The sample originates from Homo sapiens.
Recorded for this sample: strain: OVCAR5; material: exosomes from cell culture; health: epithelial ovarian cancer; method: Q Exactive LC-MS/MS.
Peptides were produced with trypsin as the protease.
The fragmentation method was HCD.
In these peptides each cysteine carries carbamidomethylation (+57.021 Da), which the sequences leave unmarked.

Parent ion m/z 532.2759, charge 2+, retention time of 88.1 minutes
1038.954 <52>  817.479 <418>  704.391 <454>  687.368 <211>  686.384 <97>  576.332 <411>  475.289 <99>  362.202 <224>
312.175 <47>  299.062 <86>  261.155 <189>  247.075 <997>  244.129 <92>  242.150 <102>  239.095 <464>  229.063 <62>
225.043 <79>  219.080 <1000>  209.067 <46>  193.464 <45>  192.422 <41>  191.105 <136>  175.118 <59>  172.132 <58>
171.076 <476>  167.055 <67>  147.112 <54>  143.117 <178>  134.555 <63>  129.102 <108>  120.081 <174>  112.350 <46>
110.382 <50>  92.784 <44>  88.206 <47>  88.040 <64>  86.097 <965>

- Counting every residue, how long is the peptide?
  Peptide length = 9 residues.

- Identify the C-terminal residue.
  Residue: lysine (K).

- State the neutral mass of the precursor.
  Result 1062.537 Da; calc: (m/z − 1.00728) × 2.

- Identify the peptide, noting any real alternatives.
  DMIQTLTNK
ID confidence: 99%

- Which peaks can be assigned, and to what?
  86.097 (imm(L/I)), 88.040 (a1), 129.102 (y1-H2O), 147.112 (y1), 219.080 (a2), 229.063 (b2-H2O), 242.150 (internal IQ), 244.129 (y2-NH3), 247.075 (b2), 261.155 (y2), 362.202 (y3), 475.289 (y4), 576.332 (y5), 686.384 (y6-H2O), 687.368 (y6-NH3), 704.391 (y6), 817.479 (y7)